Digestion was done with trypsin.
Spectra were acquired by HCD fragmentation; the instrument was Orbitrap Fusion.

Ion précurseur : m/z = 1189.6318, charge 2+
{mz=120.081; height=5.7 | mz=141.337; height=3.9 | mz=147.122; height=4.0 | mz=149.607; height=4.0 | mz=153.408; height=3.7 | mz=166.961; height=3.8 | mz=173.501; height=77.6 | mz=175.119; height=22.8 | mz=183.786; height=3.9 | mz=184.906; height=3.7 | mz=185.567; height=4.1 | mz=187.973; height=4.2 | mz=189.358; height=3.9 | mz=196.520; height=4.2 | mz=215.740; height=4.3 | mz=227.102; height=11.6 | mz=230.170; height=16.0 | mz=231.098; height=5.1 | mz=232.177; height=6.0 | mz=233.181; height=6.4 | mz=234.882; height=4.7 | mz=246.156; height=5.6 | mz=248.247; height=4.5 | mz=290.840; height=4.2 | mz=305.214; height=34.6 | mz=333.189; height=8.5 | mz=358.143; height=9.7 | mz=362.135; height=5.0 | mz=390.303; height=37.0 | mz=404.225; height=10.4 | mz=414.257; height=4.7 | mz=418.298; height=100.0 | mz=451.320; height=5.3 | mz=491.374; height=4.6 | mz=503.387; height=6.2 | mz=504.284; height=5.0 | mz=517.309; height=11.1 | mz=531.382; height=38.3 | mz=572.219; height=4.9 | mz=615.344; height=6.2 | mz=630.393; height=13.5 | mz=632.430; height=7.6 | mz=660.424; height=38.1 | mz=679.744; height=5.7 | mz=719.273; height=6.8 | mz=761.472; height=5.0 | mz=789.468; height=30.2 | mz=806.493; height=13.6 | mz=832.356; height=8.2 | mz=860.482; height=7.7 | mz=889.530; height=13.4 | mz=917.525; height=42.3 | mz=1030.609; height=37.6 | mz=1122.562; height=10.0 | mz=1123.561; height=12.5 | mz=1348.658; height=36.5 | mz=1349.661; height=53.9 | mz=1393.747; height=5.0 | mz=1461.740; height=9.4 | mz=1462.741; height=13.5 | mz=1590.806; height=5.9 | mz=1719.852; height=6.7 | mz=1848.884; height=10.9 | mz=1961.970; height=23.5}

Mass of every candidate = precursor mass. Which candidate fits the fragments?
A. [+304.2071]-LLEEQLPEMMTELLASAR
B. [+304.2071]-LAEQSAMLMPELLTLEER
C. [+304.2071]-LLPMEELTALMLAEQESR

A: [+304.2071]-LLEEQLPEMMTELLASAR. b and y ions that find a matching peak: 16 for A, 2 for B and 3 for C.

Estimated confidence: 99%
Ion assignments: 175.119 y1 | 246.156 y2 | 333.189 y3 | 404.225 y4 | 517.309 y5 | 630.393 y6 | 860.482 y8 | 1122.562 y10 | 1348.658 y12 | 1461.740 y13 | 418.298 b1 | 531.382 b2 | 660.424 b3 | 789.468 b4 | 917.525 b5 | 1030.609 b6 | 390.303 a1 | 503.387 a2 | 632.430 a3 | 761.472 a4 | 889.530 a5 | 227.102 internal-PE | 231.098 internal-TE | 358.143 internal-PEM | 362.135 internal-MTE | 719.273 internal-PEMMTE | 305.214 whole tag | 1123.561 y10 M+1 | 1349.661 y12 M+1 | 1462.741 y13 M+1